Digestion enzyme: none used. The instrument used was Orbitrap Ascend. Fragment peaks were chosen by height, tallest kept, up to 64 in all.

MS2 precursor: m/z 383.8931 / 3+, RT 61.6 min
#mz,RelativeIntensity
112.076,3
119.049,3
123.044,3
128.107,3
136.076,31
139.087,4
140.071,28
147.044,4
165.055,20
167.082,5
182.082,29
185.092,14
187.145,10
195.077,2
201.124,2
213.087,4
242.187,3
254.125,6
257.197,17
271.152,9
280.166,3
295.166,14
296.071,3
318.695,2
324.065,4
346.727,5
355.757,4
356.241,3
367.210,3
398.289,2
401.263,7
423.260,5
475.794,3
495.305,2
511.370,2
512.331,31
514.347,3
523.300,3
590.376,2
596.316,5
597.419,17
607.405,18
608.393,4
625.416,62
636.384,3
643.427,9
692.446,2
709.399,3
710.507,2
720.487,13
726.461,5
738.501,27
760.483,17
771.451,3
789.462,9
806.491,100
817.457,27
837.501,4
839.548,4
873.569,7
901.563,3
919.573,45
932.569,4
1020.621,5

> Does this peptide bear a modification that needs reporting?
No, there is none to report.

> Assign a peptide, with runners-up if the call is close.
ETINRIKLY
P(correct): 0.99
Could also be: n/a

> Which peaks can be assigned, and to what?
y1 = 182.082, y2 = 295.166, y3 = 423.260, y5 = 692.446, y5++ = 346.727, y6 = 806.491, y7 = 919.573, y8 = 1020.621, y6-NH3 = 789.462, b2-H2O = 213.087, b5-H2O = 596.316, b6-H2O = 709.399, b7-H2O = 837.501, b8-H2O++ = 475.794, int(RIK) = 398.289, int(RIKL) = 511.370, int(NRIK) = 512.331, imm. Y = 136.076